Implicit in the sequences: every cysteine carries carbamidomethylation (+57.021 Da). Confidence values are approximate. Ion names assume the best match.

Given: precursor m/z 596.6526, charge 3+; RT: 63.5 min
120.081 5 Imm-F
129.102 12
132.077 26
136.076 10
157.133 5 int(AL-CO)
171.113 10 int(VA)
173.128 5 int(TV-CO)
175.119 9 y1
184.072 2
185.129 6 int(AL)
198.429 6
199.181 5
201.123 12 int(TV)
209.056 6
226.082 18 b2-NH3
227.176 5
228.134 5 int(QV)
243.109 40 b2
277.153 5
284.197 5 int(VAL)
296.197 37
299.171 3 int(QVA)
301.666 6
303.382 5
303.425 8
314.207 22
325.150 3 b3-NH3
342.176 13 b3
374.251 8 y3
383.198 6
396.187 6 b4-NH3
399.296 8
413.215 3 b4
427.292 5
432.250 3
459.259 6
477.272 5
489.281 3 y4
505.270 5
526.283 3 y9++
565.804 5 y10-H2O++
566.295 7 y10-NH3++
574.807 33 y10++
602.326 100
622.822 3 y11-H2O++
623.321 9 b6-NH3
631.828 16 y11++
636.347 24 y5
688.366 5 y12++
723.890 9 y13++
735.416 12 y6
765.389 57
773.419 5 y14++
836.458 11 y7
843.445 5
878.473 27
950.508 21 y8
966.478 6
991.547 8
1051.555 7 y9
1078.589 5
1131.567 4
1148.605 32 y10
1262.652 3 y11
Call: NQVALNPTNTVFDAKR [confident]
Elemental formula: C77H126N24O25 | Monoisotopic mass: 1786.9326 Da | Error: +1.9 ppm | Explained intensity: 47% | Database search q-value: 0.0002 | Observed mass: 1786.936 Da | Order not fixed by the main ion series: N1-Q2, A14-K15

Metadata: The protease here was trypsin. The fragmentation method was HCD.